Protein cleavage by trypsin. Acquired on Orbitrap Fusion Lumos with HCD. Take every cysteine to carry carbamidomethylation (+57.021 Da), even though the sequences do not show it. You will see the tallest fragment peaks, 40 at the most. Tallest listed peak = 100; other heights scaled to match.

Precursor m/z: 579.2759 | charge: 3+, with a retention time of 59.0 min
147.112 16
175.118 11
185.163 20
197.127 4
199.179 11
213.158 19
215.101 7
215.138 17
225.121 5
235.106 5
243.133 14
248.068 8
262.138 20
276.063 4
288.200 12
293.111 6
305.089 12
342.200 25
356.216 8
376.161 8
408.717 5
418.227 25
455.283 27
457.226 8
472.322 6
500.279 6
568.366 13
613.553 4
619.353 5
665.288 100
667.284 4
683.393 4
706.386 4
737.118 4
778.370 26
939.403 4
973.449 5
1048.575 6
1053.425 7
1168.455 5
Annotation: y1 +K = 147.112 | y2 +D = 262.138 | y4 +GV = 418.227 | y6 +SC = 665.288 | y7 +I = 778.370 | y9 +DC = 1053.425 | y10 +D = 1168.455 | b2 +VL = 213.158 | b3 +E = 342.200 | b4 +L = 455.283 | b5 +I = 568.366 | b6 +D = 683.393 | a2 = 185.163 | int VD = 215.101 | int LE-28 = 215.138 | int LE-18 = 225.121 | int LE = 243.133 | int SC = 248.068 | int DC = 276.063 | int SCG = 305.089 | int LEL = 356.216 | int LIDD = 457.226
Peptide candidates:
1) VLELIDDCISCGVDK, 99%
Observed mass: 1734.806 Da